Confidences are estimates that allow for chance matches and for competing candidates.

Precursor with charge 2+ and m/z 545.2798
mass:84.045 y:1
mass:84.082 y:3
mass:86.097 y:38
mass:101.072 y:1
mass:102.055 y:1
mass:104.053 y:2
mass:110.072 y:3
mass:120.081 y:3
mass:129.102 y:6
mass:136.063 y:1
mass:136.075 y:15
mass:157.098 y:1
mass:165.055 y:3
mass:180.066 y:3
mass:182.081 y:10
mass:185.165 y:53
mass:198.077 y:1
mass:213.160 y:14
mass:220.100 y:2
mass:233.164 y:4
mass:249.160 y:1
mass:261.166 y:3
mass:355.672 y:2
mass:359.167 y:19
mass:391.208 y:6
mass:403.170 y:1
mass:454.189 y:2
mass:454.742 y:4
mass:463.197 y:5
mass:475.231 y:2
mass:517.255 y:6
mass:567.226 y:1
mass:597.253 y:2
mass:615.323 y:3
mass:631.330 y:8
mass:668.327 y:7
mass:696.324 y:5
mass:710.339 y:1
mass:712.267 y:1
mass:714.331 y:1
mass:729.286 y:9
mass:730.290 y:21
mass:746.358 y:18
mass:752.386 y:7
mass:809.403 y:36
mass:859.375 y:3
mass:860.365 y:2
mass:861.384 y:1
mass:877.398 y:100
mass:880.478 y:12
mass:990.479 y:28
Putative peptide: VIMDRHGVY (confidence 0.99)
Formula: C48H76N14O13S; Calculated mass: 1088.5437 Da; Share of listed intensity explained: 72%; Neutral mass: 1088.545 Da; Order not fixed by the main ion series: none
Peak annotations:
86.097 → immonium L/I
104.053 → immonium M
110.072 → immonium H
129.102 → int(GV-CO)
136.075 → immonium Y
157.098 → int(GV)
182.081 → y(1)
185.165 → a(2)
213.160 → b(2)
454.742 → b(8) 2+
475.231 → y(4)
615.323 → b(5)
631.330 → y(5)
746.358 → y(6)
752.386 → b(6)
809.403 → b(7)
860.365 → y(7)-NH3
877.398 → y(7)
990.479 → y(8)

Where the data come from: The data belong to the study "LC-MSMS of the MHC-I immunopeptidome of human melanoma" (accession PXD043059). The sample was taken from Homo sapiens. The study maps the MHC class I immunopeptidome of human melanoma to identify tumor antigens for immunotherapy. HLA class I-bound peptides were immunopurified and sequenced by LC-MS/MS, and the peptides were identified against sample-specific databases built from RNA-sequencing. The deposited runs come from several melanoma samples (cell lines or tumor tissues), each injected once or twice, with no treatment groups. Sample conditions: extract: MHC class I immunoprecipitated peptides. Sample preparation did not include digestion with a protease. Data acquired on orbitrap.